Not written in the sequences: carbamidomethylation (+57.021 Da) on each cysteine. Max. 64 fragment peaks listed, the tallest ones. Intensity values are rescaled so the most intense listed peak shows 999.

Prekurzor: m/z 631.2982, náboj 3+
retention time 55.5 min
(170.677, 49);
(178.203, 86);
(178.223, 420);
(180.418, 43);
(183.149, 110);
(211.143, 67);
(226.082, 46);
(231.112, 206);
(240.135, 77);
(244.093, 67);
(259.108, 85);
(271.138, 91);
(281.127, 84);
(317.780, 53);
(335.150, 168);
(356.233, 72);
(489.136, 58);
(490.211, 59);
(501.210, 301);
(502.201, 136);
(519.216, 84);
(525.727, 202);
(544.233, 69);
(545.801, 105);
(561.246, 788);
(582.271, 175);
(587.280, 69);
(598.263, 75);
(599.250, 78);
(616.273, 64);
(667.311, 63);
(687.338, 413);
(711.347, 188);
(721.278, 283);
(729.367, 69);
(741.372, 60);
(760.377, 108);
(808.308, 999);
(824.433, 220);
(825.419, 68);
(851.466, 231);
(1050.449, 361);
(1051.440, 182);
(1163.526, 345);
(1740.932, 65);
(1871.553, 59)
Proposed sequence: QFENPIIK(gg)SCPECR 0.99
Calculated monoisotopic mass: 1890.8717 Da | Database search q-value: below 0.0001 | Protein match: E3 ubiquitin-protein ligase makorin-2 (MKRN2, Q9H000) | Location: 279-292 | Measured neutral mass: 1890.873 Da
Fragment assignments: {"335.150": "y2", "561.246": "y4", "281.127": "y4(2+)", "721.278": "y5", "808.308": "y6", "1050.449": "y7", "525.727": "y7(2+)", "1163.526": "y8", "582.271": "y8(2+)", "687.338": "y10(2+)", "519.216": "b4", "616.273": "b5", "259.108": "b2-17", "501.210": "b4-18", "598.263": "b5-18", "599.250": "b5-17", "711.347": "b6-18", "824.433": "b7-18", "825.419": "b7-17", "183.149": "int(PI-28)", "211.143": "int(PI)", "226.082": "int(EN-18)", "244.093": "int(EN)", "356.233": "int(IK(gg))", "490.211": "int(K(gg)SC)"}

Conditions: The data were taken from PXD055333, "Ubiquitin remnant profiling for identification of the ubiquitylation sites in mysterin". Organism: Homo sapiens. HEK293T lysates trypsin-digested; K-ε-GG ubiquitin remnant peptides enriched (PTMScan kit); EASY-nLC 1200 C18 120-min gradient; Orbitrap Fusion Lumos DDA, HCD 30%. The sample: strain: HEK293T; material: cells; genotype: mysterin RZ finger mutant (H4509A) overexpression; extract: K-ε-GG ubiquitin remnant peptide enrichment. Peptides were produced with trypsin as the protease. The instrument in this experiment was Orbitrap Fusion Lumos; ions were fragmented by HCD.